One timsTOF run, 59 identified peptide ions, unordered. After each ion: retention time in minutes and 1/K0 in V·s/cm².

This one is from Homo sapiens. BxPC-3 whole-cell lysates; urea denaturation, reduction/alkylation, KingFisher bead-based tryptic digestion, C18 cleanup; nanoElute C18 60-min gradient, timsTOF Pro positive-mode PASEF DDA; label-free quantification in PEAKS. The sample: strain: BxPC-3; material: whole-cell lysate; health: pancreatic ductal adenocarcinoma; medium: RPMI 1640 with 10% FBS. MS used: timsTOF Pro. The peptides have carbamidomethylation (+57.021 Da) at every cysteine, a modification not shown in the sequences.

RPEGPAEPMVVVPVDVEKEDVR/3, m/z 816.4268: 34.2 min, 1/K0 1.086
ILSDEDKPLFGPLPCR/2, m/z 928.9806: 37.0 min, 1/K0 1.152
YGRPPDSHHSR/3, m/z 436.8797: 7.1 min, 1/K0 0.753
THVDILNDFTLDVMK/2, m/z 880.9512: 47.8 min, 1/K0 1.122
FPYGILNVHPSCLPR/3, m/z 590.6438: 40.2 min, 1/K0 0.919
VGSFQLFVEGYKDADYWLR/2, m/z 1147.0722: 52.9 min, 1/K0 1.311
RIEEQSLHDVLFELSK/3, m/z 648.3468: 39.8 min, 1/K0 0.876
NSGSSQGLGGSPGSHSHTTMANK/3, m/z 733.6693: 12.6 min, 1/K0 0.913
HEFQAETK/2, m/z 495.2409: 7.8 min, 1/K0 0.824
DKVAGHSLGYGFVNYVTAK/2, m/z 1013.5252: 34.3 min, 1/K0 1.176
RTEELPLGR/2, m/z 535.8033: 19.7 min, 1/K0 0.846
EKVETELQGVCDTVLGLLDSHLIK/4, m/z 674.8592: 58.6 min, 1/K0 0.931
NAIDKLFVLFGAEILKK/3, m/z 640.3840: 56.4 min, 1/K0 0.941
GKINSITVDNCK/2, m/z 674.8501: 16.7 min, 1/K0 0.958
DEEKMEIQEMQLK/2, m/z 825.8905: 27.8 min, 1/K0 1.094
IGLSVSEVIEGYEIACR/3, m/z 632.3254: 58.5 min, 1/K0 0.881
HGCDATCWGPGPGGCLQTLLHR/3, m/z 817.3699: 37.4 min, 1/K0 0.971
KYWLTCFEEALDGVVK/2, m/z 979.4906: 53.4 min, 1/K0 1.180
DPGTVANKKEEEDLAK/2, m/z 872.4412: 15.9 min, 1/K0 1.122
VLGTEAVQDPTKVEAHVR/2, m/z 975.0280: 26.1 min, 1/K0 1.184
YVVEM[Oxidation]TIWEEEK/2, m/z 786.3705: 32.1 min, 1/K0 1.066
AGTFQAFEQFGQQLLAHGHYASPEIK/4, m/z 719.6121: 49.1 min, 1/K0 0.979
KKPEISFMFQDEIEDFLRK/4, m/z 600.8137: 48.3 min, 1/K0 0.898
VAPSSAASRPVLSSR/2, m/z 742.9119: 17.8 min, 1/K0 1.097
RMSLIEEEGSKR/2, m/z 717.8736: 16.4 min, 1/K0 0.978
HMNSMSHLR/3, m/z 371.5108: 7.7 min, 1/K0 0.731
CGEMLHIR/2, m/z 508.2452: 20.5 min, 1/K0 0.849
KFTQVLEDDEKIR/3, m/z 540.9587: 24.5 min, 1/K0 0.837
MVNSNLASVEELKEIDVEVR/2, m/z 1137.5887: 41.5 min, 1/K0 1.271
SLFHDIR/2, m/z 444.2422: 23.0 min, 1/K0 0.803
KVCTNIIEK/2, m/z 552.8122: 16.1 min, 1/K0 0.876
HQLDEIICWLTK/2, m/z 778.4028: 49.9 min, 1/K0 1.044
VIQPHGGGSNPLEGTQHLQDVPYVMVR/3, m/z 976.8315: 36.9 min, 1/K0 0.988
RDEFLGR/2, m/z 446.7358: 17.1 min, 1/K0 0.790
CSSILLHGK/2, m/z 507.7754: 16.3 min, 1/K0 0.856
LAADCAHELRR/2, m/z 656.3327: 14.3 min, 1/K0 0.966
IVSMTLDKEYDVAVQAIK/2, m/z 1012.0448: 41.8 min, 1/K0 1.230
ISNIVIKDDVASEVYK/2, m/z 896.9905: 33.4 min, 1/K0 1.124
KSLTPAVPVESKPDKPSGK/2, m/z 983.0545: 17.5 min, 1/K0 1.134
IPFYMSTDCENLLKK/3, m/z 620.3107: 37.7 min, 1/K0 0.883
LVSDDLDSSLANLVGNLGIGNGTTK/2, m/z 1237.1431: 58.0 min, 1/K0 1.345
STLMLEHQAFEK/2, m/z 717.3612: 26.7 min, 1/K0 0.993
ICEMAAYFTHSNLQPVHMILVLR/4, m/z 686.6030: 48.8 min, 1/K0 0.951
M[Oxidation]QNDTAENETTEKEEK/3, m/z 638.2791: 7.8 min, 1/K0 0.887
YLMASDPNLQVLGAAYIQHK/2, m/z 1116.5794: 43.0 min, 1/K0 1.244
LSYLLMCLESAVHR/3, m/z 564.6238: 46.8 min, 1/K0 0.843
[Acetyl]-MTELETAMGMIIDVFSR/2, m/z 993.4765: 58.9 min, 1/K0 1.287
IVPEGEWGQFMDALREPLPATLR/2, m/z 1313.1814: 54.5 min, 1/K0 1.370
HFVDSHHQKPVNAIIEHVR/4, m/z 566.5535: 20.5 min, 1/K0 0.873
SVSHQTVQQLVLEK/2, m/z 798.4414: 26.0 min, 1/K0 1.052
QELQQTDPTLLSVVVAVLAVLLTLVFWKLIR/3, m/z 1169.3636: 59.0 min, 1/K0 1.393
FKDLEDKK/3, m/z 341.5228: 7.9 min, 1/K0 0.682
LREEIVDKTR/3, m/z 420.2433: 14.5 min, 1/K0 0.777
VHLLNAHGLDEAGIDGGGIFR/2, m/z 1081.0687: 38.4 min, 1/K0 1.218
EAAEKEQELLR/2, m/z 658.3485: 37.9 min, 1/K0 0.962
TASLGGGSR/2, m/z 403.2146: 8.0 min, 1/K0 0.755
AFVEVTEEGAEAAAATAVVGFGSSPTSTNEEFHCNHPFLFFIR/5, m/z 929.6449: 58.6 min, 1/K0 1.108
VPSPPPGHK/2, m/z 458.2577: 8.2 min, 1/K0 0.802
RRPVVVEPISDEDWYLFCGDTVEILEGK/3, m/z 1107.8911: 52.1 min, 1/K0 1.069